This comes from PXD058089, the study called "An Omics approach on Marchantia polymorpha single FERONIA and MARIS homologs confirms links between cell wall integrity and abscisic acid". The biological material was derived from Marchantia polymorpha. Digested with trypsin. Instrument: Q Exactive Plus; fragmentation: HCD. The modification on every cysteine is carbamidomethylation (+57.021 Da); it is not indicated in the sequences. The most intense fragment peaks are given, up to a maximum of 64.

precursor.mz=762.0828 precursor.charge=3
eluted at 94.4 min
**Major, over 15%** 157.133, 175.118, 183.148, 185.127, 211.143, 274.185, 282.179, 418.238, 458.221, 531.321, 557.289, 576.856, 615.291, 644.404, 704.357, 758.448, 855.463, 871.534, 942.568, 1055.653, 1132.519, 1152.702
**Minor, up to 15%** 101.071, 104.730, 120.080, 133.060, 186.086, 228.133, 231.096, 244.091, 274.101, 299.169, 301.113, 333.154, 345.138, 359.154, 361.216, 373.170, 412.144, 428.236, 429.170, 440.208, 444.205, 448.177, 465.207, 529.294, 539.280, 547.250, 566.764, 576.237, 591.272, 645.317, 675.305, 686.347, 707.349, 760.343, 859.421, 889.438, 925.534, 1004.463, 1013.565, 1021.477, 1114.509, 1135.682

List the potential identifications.
LASGEVFGQDQPIALNLLGSVR
Chance of being right: 99%

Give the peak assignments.
imm Q 101.071, imm F 120.080, a2+ 157.133, y1+ 175.118, internal PI-CO 183.148, b2+ 185.127, internal GQ 186.086, internal PI 211.143, internal LN 228.133, internal QD 244.091, internal SGE 274.101, y2+ 274.185, internal PIA 282.179, internal ALN 299.169, internal GQD 301.113, internal FGQ 333.154, internal ASGE 345.138, y3+ 361.216, internal SGEV 373.170, y4+ 418.238, internal GQDQ 429.170, b5-H2O+ 440.208, internal FGQD 448.177, b5+ 458.221, a6+ 529.294, y5+ 531.321, b6-H2O+ 539.280, b6+ 557.289, y11++ 576.856, y6+ 644.404, b7-H2O+ 686.347, b7+ 704.357, y7+ 758.448, y16-H2O++ 855.463, y8+ 871.534, b9+ 889.438, y9-NH3+ 925.534, y9+ 942.568, b10+ 1004.463, y10+ 1055.653, b11-H2O+ 1114.509, b11+ 1132.519, y11-NH3+ 1135.682, y11+ 1152.702

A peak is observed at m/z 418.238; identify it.
m/z 418.238: y4+, the last 4 residues (GSVR), charge 1+.